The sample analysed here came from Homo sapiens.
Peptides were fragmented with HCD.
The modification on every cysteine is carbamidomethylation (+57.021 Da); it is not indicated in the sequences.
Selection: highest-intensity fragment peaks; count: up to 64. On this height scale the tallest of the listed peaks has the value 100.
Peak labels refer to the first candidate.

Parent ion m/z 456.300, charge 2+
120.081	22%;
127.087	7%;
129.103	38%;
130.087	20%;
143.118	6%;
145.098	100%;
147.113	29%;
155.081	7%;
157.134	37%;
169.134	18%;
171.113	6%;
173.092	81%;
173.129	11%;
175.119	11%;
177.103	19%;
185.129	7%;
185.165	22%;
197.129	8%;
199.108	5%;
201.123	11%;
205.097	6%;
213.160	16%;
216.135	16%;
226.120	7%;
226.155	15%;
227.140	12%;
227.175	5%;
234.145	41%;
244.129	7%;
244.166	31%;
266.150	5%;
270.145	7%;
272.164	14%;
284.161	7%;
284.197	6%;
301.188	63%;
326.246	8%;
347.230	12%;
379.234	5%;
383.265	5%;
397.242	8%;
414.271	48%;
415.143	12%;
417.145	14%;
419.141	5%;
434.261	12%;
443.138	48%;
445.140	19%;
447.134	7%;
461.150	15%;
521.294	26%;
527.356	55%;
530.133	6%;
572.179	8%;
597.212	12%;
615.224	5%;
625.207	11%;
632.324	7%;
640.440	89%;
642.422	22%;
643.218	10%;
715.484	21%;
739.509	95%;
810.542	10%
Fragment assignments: {"147.11": "y1+", "244.17": "y2+", "301.19": "y3+", "414.27": "y4+", "527.36": "y5+", "640.44": "y6+", "739.51": "y7+", "810.54": "y8+", "173.09": "b2+", "272.16": "b3+", "129.10": "y1-H2O+", "130.09": "y1-NH3+", "226.16": "y2-H2O+", "227.14": "y2-NH3+", "284.16": "y3-NH3+", "397.24": "y4-NH3+", "155.08": "b2-H2O+", "145.10": "a2+", "143.12": "internal AV-CO", "171.11": "internal AV", "185.17": "internal VL-CO", "213.16": "internal VL", "227.18": "internal LI", "284.20": "internal AVL", "326.25": "internal VLI"}
Rank 1: TAVLILGPK
Assignment confidence: 99%
Modified residues: none
Formula: C43H78N10O11
Calculated mass: 910.5852 Da
Explained intensity: 60%
Bond coverage: 8 of 8
From protein: BPI fold-containing family B member 1 (BPIFB1, Q8TDL5)
Location: 26-34
Measured neutral mass: 910.585 Da